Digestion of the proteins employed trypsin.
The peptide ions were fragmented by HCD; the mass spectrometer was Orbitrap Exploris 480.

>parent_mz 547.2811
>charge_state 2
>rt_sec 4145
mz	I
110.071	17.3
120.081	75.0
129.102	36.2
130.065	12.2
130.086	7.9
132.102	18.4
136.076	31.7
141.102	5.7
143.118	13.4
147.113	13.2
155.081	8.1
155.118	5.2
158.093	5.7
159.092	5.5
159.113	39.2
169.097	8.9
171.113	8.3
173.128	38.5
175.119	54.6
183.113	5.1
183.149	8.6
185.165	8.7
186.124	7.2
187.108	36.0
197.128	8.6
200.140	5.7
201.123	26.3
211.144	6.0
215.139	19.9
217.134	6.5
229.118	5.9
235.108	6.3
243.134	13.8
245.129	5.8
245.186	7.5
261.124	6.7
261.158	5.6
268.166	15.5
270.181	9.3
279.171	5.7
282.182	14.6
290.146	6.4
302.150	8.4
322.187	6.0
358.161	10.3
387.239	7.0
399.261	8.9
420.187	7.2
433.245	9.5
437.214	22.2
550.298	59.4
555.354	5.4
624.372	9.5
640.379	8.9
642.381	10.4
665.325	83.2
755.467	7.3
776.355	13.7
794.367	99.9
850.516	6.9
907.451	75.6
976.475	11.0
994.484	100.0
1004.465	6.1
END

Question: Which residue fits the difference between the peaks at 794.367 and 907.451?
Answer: A residue mass of 113.084, that of leucine or isoleucine (L/I), matches the observed gap of 113.084.

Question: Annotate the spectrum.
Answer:
| m/z | ion |
|---|---|
| 175.119 | y1 |
| 290.146 | y2 |
| 437.214 | y3 |
| 550.298 | y4 |
| 665.325 | y5 |
| 794.367 | y6 |
| 907.451 | y7 |
| 994.484 | y8 |
| 187.108 | b2 |
| 158.093 | y1-NH3 |
| 420.187 | y3-NH3 |
| 776.355 | y6-H2O |
| 976.475 | y8-H2O |
| 169.097 | b2-H2O |
| 282.182 | b3-H2O |
| 159.113 | a2 |
| 173.128 | SL-CO internal |
| 183.113 | SL-H2O internal |
| 201.123 | SL internal |
| 215.139 | LE-CO internal |
| 229.118 | DL internal |
| 243.134 | LE internal |
| 261.158 | LF internal |
| 358.161 | LED internal |
| 120.081 | F immonium |

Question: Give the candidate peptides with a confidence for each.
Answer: VSLEDLFDR - firm

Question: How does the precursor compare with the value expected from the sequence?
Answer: Taking 547.2798 as the calculated m/z, the error equals +2.3 ppm.